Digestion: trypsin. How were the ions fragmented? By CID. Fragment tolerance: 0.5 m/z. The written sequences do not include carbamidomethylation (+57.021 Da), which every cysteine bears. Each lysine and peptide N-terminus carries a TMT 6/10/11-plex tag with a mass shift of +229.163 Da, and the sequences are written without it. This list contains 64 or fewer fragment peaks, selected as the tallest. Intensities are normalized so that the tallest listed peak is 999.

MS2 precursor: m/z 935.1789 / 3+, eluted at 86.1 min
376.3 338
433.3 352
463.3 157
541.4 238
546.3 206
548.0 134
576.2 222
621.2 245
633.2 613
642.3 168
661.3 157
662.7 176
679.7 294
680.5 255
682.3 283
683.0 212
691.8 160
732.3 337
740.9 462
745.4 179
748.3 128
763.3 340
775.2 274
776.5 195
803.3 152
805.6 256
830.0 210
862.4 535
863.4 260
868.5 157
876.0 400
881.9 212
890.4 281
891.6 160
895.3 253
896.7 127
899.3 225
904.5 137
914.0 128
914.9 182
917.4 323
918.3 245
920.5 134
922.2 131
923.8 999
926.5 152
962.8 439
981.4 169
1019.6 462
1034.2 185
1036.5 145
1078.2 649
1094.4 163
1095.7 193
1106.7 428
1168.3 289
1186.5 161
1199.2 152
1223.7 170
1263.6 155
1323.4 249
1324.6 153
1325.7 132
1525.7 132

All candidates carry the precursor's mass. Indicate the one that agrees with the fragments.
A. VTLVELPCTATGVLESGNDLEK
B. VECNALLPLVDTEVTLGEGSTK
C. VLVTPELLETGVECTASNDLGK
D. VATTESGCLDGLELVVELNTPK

Choose C, VLVTPELLETGVECTASNDLGK.

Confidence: 99%
Peak assignments:
| m/z | ion |
|---|---|
| 376.3 | y1 |
| 433.3 | y2 |
| 541.4 | b3 |
| 546.3 | y3 |
| 642.3 | b4 |
| 661.3 | y4 |
| 682.3 | b11-H2O²⁺ |
| 691.8 | b11²⁺ |
| 775.2 | y5 |
| 805.6 | b13²⁺ |
| 862.4 | y6 |
| 863.4 | y6 iso1 |
| 868.5 | b6 |
| 962.8 | b16-H2O²⁺ |
| 981.4 | b7 |
| 1094.4 | b8 |
| 1186.5 | b20²⁺ |
| 1223.7 | b9 |
| 1323.4 | y10 |